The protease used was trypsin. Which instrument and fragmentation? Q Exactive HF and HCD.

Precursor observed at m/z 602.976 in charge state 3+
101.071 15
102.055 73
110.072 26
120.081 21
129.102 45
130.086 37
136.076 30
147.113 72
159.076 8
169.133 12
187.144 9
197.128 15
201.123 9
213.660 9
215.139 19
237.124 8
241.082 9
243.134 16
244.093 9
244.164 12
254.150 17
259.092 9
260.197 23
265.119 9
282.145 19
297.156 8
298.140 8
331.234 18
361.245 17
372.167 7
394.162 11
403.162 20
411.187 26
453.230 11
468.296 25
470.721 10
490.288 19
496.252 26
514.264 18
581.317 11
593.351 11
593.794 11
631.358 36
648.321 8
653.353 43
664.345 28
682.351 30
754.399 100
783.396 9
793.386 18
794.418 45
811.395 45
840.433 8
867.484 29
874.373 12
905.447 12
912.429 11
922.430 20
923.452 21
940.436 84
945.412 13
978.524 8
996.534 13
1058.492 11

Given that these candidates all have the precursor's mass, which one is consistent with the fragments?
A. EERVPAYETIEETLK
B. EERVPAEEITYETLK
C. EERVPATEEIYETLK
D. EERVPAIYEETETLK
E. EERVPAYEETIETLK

(B)
The b and y ions that match come to 7 for A, 14 for B, 10 for C, 7 for D and 7 for E.

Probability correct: 0.99
Fragment ions: 147.113 -> y1, 260.197 -> y2, 361.245 -> y3, 490.288 -> y4, 653.353 -> y5, 754.399 -> y6, 867.484 -> y7, 996.534 -> y8, 259.092 -> b2, 514.264 -> b4, 682.351 -> b6, 811.395 -> b7, 940.436 -> b8, 470.721 -> b8++, 129.102 -> y1-H2O, 130.086 -> y1-NH3, 978.524 -> y8-H2O, 241.082 -> b2-H2O, 496.252 -> b4-H2O, 297.156 -> b5-H2O++, 664.345 -> b6-H2O, 793.386 -> b7-H2O, 922.430 -> b8-H2O, 102.055 -> a1, 783.396 -> a7, 169.133 -> internal VP-CO, 187.144 -> internal IT-CO, 197.128 -> internal VP, 215.139 -> internal IT, 237.124 -> internal TY-CO, 243.134 -> internal EI, 265.119 -> internal TY, 298.140 -> internal PAE, 394.162 -> internal TYE, 136.076 -> immonium Y